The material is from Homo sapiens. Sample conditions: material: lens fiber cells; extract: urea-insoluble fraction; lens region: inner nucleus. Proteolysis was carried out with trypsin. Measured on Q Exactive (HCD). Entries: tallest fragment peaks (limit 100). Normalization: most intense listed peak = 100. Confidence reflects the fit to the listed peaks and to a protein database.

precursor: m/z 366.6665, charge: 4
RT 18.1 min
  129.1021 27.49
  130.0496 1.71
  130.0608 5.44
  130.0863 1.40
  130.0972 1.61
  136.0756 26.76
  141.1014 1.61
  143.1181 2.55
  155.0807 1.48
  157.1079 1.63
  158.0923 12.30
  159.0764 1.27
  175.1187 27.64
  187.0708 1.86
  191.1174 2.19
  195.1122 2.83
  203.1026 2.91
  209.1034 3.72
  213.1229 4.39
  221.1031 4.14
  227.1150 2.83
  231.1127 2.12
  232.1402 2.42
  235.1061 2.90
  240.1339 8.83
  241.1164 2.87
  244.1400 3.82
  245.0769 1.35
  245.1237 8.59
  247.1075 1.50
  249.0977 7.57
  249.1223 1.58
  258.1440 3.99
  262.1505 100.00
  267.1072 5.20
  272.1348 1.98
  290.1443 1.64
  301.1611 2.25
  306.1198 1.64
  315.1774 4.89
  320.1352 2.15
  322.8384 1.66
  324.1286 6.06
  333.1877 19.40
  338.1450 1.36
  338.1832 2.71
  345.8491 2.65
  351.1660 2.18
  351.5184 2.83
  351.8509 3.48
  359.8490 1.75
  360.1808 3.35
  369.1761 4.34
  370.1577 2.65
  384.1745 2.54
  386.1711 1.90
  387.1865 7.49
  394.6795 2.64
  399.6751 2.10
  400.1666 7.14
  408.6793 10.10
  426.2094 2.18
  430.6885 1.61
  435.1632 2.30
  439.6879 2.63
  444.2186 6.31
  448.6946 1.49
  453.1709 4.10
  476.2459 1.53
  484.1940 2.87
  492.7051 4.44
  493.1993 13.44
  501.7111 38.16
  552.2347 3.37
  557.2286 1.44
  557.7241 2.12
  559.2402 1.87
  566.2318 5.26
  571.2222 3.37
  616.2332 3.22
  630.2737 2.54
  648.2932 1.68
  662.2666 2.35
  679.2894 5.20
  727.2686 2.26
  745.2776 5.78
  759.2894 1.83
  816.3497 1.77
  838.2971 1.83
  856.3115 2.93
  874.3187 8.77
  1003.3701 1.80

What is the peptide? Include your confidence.
KEQ(deam)YEHADEASR
Conf.: very high, 99%

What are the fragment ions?
136.0756 Y immonium
157.1079 y1-H2O
158.0923 y1-NH3
159.0764 int(AS)
175.1187 y1
187.0708 int(AD)
209.1034 int(HA)
240.1339 b2-H2O
241.1164 b2-NH3
244.1400 y2-H2O
245.0769 int(DE)
245.1237 y2-NH3
249.0977 int(EH-H2O)
258.1440 b2
262.1505 y2
267.1072 int(EH)
315.1774 y3-H2O
320.1352 int(EHA-H2O)
324.1286 int(HAD)
333.1877 y3
338.1450 int(EHA)
369.1761 b3-H2O
370.1577 b3-NH3
384.1745 y7-H2O(2+)
387.1865 b3
399.6751 b6-H2O(2+)
400.1666 b6-NH3(2+)
408.6793 b6(2+)
444.2186 y4-H2O
448.6946 y8-H2O(2+)
453.1709 int(EHAD)
492.7051 b8-H2O(2+)
493.1993 b8-NH3(2+)
501.7111 b8(2+)
557.2286 b9-H2O(2+)
557.7241 b9-NH3(2+)
559.2402 y5-H2O
566.2318 b9(2+)
648.2932 y6
662.2666 b5-NH3
679.2894 b5
816.3497 b6

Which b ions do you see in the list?
b2, b3, b5, b6, b8 and b9.

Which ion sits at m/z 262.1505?
That peak, m/z 262.1505, is y2: the last 2 residues (SR), charge 1+.

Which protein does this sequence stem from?
Filensin (BFSP1, Q12934), residues 12 to 23.

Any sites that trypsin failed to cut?
1, C-terminal to K1.